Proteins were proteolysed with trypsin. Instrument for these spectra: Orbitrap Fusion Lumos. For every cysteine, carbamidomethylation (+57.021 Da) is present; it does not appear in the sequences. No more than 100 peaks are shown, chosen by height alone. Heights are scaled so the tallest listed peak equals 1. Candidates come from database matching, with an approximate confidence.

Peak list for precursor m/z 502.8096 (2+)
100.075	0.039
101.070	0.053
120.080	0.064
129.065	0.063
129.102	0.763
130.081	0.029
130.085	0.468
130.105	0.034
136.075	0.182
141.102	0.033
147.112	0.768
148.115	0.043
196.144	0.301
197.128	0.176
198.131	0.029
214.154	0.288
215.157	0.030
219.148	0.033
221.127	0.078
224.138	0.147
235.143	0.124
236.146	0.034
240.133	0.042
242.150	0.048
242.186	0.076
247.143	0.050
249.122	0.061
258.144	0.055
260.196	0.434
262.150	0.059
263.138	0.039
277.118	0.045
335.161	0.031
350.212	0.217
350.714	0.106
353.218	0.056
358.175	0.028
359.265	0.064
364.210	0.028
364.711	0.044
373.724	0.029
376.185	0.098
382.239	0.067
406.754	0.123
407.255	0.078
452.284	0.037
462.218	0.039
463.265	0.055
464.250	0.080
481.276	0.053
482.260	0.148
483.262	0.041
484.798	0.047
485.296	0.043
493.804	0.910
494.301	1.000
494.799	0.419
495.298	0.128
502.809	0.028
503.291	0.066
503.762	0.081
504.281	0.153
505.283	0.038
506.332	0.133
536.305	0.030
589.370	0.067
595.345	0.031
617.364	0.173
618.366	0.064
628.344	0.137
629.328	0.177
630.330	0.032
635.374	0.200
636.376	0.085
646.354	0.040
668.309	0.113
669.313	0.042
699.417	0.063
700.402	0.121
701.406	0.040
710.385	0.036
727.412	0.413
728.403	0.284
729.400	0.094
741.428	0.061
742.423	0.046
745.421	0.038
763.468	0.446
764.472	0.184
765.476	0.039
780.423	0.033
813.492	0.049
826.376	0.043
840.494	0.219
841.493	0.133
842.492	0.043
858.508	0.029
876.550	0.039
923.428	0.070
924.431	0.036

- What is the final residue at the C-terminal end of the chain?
  Lysine, symbol K.

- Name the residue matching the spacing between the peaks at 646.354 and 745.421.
  Between the peaks lies a gap of 99.067, matching valine (V), for which the residue mass is 99.068.

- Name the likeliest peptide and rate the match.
  QIKEFVIK
How sure: confident

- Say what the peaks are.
  147.112 is y1; 260.196 is y2; 359.265 is y3; 506.332 is y4; 635.374 is y5; 763.468 is y6; 382.239 is y6++; 876.550 is y7; 242.150 is b2; 646.354 is b5; 745.421 is b6; 858.508 is b7; 129.102 is y1-H2O; 130.085 is y1-NH3; 242.186 is y2-H2O; 617.364 is y5-H2O; 373.724 is y6-NH3++; 224.138 is b2-H2O; 353.218 is b3-NH3; 481.276 is b4-H2O; 482.260 is b4-NH3; 628.344 is b5-H2O; 629.328 is b5-NH3; 727.412 is b6-H2O; 364.210 is b6-H2O++; 840.494 is b7-H2O; 101.070 is a1; 214.154 is a2; 493.804 is precursor-H2O++; 494.301 is precursor-NH3++; 502.809 is precursor++; 219.148 is internal FV-CO; 240.133 is internal KE-H2O; 247.143 is internal FV; 249.122 is internal EF-CO; 258.144 is internal KE; 277.118 is internal EF; 358.175 is internal EFV-H2O; 376.185 is internal EFV; 504.281 is internal KEFV; 120.080 is F immonium; 130.105 is y1-H2O M+1; 148.115 is y1 M+1; 215.157 is a2 M+1; 483.262 is b4-NH3 M+1; 494.799 is precursor-NH3++ M+1; 495.298 is precursor-NH3++ M+2; 505.283 is internal KEFV M+1; 618.366 is y5-H2O M+1; 630.330 is b5-NH3 M+1; 636.376 is y5 M+1; 764.472 is y6 M+1; 765.476 is y6 M+2; 841.493 is b7-H2O M+1; 842.492 is b7-H2O M+2

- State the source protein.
  Glycosyl transferase family 2 (Fjoh_2516, A5FGX8), residues 257 to 264.

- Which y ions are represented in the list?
  y1, y2, y3, y4, y5, y6 and y7.

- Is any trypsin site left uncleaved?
  Yes: after K3 (1 in all).